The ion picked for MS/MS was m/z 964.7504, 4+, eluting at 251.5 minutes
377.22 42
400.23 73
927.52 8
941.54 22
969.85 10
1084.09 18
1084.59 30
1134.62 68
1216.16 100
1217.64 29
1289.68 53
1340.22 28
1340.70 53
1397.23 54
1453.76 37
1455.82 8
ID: ALGYSTEEVLNTFYTTNVFHISGEKLSLELVPQR 90%
Molecular formula: C175H271N43O55
Theoretical neutral mass: 3854.9731 Da
Precursor mass error: -0.1 ppm
Intensity explained: 77%
Backbone bonds with an ion: 10 of 33
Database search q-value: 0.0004
Protein: DNA-directed RNA polymerase subunit beta (rpoB, Q88QP2)
Observed mass: 3854.972 Da
Stretches of unproven order: A1-V9, T16-I21, S22-L26, S27-V31, P32-R34
Peak identities: y3 = 400.23, y8 = 941.54, y19++ = 1084.09, y19++ iso1 = 1084.59, y20++ = 1134.62, y21++ = 1216.16, y22++ = 1289.68, y23++ = 1340.22, y24++ = 1397.23, y25++ = 1453.76, y13 = 1455.82

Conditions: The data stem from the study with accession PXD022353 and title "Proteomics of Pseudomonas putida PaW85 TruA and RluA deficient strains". The material is from Pseudomonas putida KT2440. Conditions of this sample: strain: PaW85 (KT2440 isogenic); material: whole cells; genotype: wild type; medium: M9 glucose + casamino acids; time: mid-log phase. The protease here was trypsin. The instrument in this experiment was LTQ Orbitrap XL.